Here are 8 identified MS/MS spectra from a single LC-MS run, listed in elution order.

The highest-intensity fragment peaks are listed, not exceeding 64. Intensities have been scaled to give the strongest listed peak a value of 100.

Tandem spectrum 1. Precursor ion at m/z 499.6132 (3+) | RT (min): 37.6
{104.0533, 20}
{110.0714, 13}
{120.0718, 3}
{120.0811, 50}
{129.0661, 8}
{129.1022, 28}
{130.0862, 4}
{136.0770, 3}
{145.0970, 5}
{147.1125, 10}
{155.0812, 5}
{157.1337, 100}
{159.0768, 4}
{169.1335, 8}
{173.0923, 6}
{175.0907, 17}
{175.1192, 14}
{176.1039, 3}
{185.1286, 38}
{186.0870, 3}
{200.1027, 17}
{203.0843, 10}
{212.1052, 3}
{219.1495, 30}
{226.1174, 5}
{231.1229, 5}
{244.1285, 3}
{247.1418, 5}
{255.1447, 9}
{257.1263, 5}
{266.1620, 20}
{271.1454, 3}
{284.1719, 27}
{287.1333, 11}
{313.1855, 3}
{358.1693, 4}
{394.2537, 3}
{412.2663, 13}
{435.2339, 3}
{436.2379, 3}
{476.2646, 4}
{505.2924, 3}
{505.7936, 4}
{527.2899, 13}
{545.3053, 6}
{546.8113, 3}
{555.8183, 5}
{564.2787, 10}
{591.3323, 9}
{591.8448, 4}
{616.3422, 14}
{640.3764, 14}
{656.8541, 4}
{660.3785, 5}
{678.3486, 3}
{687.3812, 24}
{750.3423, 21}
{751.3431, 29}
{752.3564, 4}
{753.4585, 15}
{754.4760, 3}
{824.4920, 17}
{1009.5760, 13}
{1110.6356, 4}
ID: ALMATGQALIDKHK
Probability: 99%
Ion assignments: 157.1337 a2, 185.1286 b2, 129.1022 y1-H2O, 284.1719 y2, 266.1620 y2-H2O, 104.0533 immonium M, 824.4920 y7, 175.0907 int MA-CO, 753.4585 y6, 640.3764 y5, 110.0714 immonium H, 412.2663 y3, 1009.5760 y9, 527.2899 y4, 287.1333 int TGQ, 203.0843 int MA, 147.1125 y1, 591.3323 y11++, 255.1447 y4-H2O++, 173.0923 int AT, 555.8183 y10++, 155.0812 int AT-H2O, 257.1263 int GQA, 145.0970 int AT-CO, 358.1693 int ATGQ, 130.0862 y1-NH3, 159.0768 int TG, 656.8541 y12++, 1110.6356 y10, 505.7936 y9++ isotope, 546.8113 y10-H2O++, 244.1285 int DK, 186.0870 int GQ, 505.2924 y9++, 394.2537 y3-H2O
Another precursor seems to contribute: GAALAAAVAER, charge 2, m/z 500.28; its peaks: 129.0661 b2, 175.1192 y1, 200.1027 b3, 313.1855 b4, 545.3053 y5, 616.3422 y6, 687.3812 y7

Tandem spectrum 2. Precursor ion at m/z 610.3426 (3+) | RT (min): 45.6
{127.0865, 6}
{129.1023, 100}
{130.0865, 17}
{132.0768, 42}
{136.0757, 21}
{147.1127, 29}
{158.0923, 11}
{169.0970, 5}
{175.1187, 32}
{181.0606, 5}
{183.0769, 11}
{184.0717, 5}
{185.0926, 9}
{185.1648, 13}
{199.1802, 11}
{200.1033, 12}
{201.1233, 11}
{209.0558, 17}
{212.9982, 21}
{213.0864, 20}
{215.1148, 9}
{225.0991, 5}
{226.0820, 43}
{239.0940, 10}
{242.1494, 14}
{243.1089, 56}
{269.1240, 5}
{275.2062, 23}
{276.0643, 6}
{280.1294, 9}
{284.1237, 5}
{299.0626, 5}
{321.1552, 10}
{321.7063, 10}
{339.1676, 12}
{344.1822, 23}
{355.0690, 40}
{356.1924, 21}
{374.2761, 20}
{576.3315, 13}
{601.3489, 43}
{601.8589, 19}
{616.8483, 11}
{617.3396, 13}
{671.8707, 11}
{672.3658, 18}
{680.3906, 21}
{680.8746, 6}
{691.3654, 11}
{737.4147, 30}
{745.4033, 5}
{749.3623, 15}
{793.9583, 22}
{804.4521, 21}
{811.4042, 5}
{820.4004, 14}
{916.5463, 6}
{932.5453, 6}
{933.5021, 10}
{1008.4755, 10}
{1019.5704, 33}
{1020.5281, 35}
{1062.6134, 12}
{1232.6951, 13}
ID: NQLLQNVSKLDSDVKK
Probability: 99%
Ion assignments: 129.1023 y1-H2O, 243.1089 b2, 226.0820 b2-NH3, 1019.5704 y9, 737.4147 y13++, 147.1127 y1, 275.2062 y2, 793.9583 y14++, 804.4521 y7, 356.1924 b3, 374.2761 y3, 672.3658 y12-NH3++, 130.0865 y1-NH3, 1232.6951 y11, 576.3315 y5, 339.1676 b3-NH3, 691.3654 y6, 671.8707 y12-H2O++, 616.8483 y11++, 215.1148 a2, 680.8746 y12++, 932.5453 y8, 225.0991 b2-H2O

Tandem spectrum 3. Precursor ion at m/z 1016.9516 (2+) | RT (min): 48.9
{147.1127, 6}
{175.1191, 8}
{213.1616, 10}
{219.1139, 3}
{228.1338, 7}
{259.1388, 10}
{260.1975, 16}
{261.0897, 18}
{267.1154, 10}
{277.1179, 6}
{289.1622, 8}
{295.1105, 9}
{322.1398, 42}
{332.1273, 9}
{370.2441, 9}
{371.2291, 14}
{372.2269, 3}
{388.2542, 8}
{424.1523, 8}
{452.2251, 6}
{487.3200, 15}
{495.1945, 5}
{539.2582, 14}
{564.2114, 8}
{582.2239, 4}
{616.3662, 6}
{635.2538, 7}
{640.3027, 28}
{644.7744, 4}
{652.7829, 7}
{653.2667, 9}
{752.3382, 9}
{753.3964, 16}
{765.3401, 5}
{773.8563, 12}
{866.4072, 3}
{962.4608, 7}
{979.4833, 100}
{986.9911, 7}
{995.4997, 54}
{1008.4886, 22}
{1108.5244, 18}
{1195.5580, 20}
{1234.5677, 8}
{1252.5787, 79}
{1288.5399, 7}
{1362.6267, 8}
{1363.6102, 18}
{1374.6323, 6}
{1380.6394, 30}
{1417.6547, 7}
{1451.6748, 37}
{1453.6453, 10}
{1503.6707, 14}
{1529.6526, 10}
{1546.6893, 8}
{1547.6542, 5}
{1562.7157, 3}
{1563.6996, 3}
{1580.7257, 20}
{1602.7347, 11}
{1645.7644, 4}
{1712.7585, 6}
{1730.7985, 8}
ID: SAYMEAQGSEPEITSYNR
Probability: 99%
Ion assignments: 979.4833 y8, 1252.5787 y11, 322.1398 b3, 1451.6748 y13, 1380.6394 y12, 640.3027 y5, 1195.5580 y10, 1580.7257 y14, 1108.5244 y9, 261.0897 int ME, 1363.6102 y12-NH3, 753.3964 y6, 539.2582 y4, 267.1154 int YM-CO, 653.2667 b6, 295.1105 int YM, 332.1273 int MEA, 424.1523 int YME, 1234.5677 y11-H2O, 289.1622 y2, 175.1191 y1, 1362.6267 y12-H2O, 564.2114 b5-H2O, 635.2538 b6-H2O, 962.4608 y8-NH3, 452.2251 y3, 495.1945 int AYME, 582.2239 b5, 1562.7157 y14-H2O, 1563.6996 y14-NH3

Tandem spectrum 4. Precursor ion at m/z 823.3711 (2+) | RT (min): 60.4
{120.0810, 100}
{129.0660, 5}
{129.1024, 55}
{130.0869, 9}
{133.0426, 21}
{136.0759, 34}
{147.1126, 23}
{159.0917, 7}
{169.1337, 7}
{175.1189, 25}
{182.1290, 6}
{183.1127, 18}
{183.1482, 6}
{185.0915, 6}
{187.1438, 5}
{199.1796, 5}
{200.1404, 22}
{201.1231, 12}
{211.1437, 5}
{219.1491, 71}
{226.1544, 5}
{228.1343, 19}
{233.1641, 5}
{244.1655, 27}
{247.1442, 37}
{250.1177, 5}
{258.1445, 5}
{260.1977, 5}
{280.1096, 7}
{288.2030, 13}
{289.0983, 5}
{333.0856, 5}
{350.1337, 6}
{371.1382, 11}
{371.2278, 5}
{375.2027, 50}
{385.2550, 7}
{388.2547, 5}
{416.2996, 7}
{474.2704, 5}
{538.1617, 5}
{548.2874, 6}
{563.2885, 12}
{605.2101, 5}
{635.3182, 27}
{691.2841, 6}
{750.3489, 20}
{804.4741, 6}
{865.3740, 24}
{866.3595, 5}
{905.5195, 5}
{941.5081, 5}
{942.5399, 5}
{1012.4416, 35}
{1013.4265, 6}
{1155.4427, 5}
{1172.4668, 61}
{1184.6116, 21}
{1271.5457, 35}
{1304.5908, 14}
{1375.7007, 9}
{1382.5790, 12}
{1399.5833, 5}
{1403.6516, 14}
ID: FVQVC[+57.0215]FDDSC[+57.0215]QIK
Probability: 99%
Ion assignments: 120.0810 immonium F, 219.1491 a2, 1172.4668 y9, 129.1024 y1-H2O, 375.2027 b3, 247.1442 b2, 1271.5457 y10, 1012.4416 y8, 635.3182 y5, 865.3740 y7, 147.1126 y1, 200.1404 int VQ-CO, 133.0426 immonium C(cam), 750.3489 y6, 228.1343 int VQ, 1382.5790 y11-NH3, 130.0869 y1-NH3, 548.2874 y4, 289.0983 int C[+57.0215]Q, 1155.4427 y9-NH3, 1399.5833 y11, 474.2704 b4, 371.2278 y3-NH3, 388.2547 y3, 260.1977 y2, 538.1617 int C[+57.0215]FDD

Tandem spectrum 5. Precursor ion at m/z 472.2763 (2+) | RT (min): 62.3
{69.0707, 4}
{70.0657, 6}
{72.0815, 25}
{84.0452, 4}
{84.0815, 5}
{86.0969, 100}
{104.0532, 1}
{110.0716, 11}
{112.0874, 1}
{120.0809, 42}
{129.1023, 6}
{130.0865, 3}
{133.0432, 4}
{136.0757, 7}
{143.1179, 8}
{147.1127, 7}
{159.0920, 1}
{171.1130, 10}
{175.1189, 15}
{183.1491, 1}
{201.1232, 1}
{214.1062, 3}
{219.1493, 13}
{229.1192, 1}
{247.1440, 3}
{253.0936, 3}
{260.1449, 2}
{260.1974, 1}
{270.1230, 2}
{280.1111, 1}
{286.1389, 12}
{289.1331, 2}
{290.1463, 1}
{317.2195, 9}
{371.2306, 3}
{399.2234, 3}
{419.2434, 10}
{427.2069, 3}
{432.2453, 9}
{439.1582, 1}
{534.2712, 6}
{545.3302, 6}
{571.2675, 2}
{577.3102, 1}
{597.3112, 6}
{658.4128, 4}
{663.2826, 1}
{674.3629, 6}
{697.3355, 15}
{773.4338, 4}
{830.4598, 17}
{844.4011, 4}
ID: IGDLIDGLK
Probability: 99%
Ion assignments: 86.0969 immonium L/I, 830.4598 y8, 286.1389 b3, 171.1130 b2, 317.2195 y3, 432.2453 y4, 143.1179 a2, 147.1127 y1, 545.3302 y5, 129.1023 y1-H2O, 84.0815 immonium K-NH3, 658.4128 y6, 773.4338 y7, 371.2306 a4, 130.0865 y1-NH3, 399.2234 b4, 201.1232 int DL-CO, 229.1192 int DL, 260.1974 y2

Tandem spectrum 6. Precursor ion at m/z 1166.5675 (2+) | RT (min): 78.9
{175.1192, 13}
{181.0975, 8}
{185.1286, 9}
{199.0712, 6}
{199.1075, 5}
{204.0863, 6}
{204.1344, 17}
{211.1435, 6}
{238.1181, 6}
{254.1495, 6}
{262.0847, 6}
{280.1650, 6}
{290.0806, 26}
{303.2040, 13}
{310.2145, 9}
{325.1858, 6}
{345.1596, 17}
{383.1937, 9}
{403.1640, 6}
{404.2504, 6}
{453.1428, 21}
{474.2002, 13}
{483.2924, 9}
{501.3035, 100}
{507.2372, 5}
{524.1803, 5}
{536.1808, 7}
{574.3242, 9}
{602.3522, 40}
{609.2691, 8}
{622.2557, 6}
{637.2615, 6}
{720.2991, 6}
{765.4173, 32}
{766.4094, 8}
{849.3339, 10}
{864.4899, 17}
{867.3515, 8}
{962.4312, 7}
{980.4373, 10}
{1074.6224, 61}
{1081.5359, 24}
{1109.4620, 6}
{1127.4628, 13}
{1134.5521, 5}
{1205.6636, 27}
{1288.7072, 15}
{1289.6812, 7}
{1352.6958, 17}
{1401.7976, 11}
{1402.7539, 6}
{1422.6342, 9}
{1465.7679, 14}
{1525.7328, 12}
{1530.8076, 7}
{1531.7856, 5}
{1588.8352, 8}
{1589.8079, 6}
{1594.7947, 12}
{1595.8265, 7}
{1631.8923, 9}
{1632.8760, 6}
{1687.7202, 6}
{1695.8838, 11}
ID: ALC[+57.0215]EYTELM[+15.9949]MPIVYTPTVGK
Probability: 99%
Ion assignments: 501.3035 y5, 1074.6224 y10, 602.3522 y6, 765.4173 y7, 1205.6636 y11, 290.0806 int C[+57.0215]E, 453.1428 int C[+57.0215]EY, 1352.6958 y12, 864.4899 y8, 345.1596 b3, 204.1344 y2, 1465.7679 y13, 303.2040 y3, 474.2002 b4, 1127.4628 b9, 1594.7947 y14, 1695.8838 y15, 849.3339 b7-H2O, 980.4373 b8, 574.3242 int PIVYT, 483.2924 y5-H2O, 310.2145 int PIV, 185.1286 b2, 181.0975 int TP-H2O, 867.3515 b7, 609.2691 a5, 962.4312 b8-H2O, 262.0847 int C[+57.0215]E-CO, 1109.4620 b9-H2O, 403.1640 int LC[+57.0215]E, 404.2504 y4, 211.1435 int PI, 637.2615 b5, 720.2991 b6-H2O, 199.1075 int TP

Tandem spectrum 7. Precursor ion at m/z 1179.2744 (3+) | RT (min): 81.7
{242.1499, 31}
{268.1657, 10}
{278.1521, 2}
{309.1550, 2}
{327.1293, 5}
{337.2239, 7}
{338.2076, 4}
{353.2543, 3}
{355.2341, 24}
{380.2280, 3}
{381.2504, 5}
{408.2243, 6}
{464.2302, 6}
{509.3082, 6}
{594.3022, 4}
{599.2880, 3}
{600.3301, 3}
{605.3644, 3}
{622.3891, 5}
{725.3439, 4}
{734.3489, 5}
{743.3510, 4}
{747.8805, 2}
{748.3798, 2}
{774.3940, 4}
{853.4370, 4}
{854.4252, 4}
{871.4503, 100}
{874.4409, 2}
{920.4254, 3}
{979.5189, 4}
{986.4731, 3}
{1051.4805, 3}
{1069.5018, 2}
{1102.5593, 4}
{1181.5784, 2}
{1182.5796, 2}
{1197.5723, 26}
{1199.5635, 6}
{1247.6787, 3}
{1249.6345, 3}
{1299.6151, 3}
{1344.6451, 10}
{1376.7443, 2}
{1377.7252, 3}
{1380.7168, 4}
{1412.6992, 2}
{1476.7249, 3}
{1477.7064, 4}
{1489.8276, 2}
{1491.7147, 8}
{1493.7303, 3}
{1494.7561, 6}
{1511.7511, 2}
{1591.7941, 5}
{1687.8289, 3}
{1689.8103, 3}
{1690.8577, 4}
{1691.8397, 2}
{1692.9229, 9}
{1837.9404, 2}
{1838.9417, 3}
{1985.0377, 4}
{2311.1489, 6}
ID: QLIPVAIQLNQDKGTDNPVFFPNDPPNVWMK
Probability: 90%
Ion assignments: 871.4503 y7, 242.1499 b2, 1197.5723 y10, 355.2341 b3, 268.1657 int PVA, 1344.6451 y11, 1491.7147 y12, 337.2239 b3-H2O, 509.3082 int PVAIQ, 408.2243 int PPNV, 464.2302 y3, 622.3891 b6, 327.1293 int DNP, 381.2504 int IPVA, 338.2076 b3-NH3, 725.3439 int PPNVWM, 774.3940 y6, 854.4252 y7-NH3, 594.3022 int PPNVW, 1687.8289 y14, 986.4731 y8, 599.2880 y10++, 605.3644 b6-NH3, 278.1521 y2, 309.1550 int PPN

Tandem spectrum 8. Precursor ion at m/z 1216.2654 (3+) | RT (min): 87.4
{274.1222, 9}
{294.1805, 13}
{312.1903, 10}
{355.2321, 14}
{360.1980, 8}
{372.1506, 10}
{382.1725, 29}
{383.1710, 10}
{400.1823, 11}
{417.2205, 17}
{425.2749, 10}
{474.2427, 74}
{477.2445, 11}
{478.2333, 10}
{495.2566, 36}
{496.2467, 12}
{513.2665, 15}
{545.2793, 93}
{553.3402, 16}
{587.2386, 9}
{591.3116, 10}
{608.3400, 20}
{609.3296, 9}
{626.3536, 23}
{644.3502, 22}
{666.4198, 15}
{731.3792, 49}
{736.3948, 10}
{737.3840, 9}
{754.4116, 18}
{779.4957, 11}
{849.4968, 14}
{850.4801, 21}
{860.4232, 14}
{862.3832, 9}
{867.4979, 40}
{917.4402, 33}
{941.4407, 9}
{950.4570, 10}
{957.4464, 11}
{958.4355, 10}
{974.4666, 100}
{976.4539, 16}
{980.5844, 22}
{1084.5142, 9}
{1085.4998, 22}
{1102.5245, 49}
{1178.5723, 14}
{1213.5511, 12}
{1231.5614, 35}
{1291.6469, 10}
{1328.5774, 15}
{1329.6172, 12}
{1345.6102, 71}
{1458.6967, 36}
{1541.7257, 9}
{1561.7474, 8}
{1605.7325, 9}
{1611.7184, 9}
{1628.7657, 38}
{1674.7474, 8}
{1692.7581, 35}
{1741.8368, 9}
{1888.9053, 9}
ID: SNPTLLQLISQNQEQFISM[+15.9949]LNEQGGESVAGGQGR
Probability: 99%
Ion assignments: 974.4666 y11, 545.2793 y6, 474.2427 y5, 1345.6102 y14, 731.3792 y8, 1102.5245 y12, 867.4979 b8, 1628.7657 y17-CH4SO, 495.2566 b5-H2O, 1458.6967 y15, 1231.5614 y13, 1692.7581 y17, 917.4402 y10, 382.1725 b4-H2O, 626.3536 b6, 644.3502 y7, 980.5844 b9, 1085.4998 y12-NH3, 608.3400 b6-H2O, 754.4116 b7, 417.2205 y4, 1328.5774 y14-NH3, 513.2665 b5, 666.4198 int PTLLQL, 860.4232 y9, 355.2321 int LLQ, 294.1805 int PTL-H2O, 1213.5511 y13-H2O, 496.2467 b5-NH3, 957.4464 y11-NH3, 400.1823 b4, 372.1506 int NQE, 736.3948 b7-H2O, 425.2749 int PTLL, 312.1903 int PTL, 1605.7325 y16, 1741.8368 y18-CH4SO, 609.3296 b6-NH3, 737.3840 b7-NH3, 1541.7257 y16-CH4SO, 1084.5142 y12-H2O, 1888.9053 y19-CH4SO, 1674.7474 y17-H2O, 360.1980 y3

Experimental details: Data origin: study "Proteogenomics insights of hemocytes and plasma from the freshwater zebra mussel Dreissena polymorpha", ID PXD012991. Sample species: Dreissena polymorpha. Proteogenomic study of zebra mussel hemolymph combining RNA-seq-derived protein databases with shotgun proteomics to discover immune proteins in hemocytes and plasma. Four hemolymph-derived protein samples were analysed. Proteins were subjected to digestion with trypsin. Note that the instrument was Q Exactive.